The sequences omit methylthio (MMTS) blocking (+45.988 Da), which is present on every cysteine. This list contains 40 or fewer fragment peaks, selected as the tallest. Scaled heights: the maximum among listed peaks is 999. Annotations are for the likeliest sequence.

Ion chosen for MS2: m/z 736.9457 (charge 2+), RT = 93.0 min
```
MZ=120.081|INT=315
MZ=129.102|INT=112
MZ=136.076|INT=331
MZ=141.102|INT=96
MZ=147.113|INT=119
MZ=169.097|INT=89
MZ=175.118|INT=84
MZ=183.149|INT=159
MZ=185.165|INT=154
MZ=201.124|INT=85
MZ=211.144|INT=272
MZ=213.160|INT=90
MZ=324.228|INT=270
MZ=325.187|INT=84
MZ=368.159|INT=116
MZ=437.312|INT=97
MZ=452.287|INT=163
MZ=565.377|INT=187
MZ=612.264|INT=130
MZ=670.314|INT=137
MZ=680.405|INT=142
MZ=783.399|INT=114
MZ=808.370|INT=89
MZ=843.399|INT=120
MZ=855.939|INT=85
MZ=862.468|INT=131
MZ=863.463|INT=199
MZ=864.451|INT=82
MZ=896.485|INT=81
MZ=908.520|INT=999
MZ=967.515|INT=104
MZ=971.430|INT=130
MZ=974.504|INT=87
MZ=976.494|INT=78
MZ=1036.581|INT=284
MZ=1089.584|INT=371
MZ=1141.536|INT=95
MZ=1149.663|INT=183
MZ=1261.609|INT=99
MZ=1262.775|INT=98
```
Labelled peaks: 175.118 is y1 +R, 908.520 is y8, 1036.581 is y9 +Q, 1149.663 is y10 +L, 680.405 is y12²⁺ +PL, 211.144 is b2 +LP, 324.228 is b3 +L, 437.312 is b4 +L, 565.377 is b5 +Q, 183.149 is a2, 452.287 is internal-PLLQ
Potential peptides: {"LPLLQPETPVPLR": 0.99}
Theoretical neutral mass: 1471.8762 Da
Mass error: +0.4 ppm
Explained intensity: 43%
Cleavages seen: 6 of 12
Residues the ladder does not order: P6-L12

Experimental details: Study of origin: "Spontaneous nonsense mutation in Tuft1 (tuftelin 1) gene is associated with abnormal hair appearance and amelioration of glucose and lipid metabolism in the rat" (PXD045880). Taxon: Rattus norvegicus. Proteins were proteolysed with trypsin. MS/MS on Orbitrap Exploris 480, fragmentation by HCD.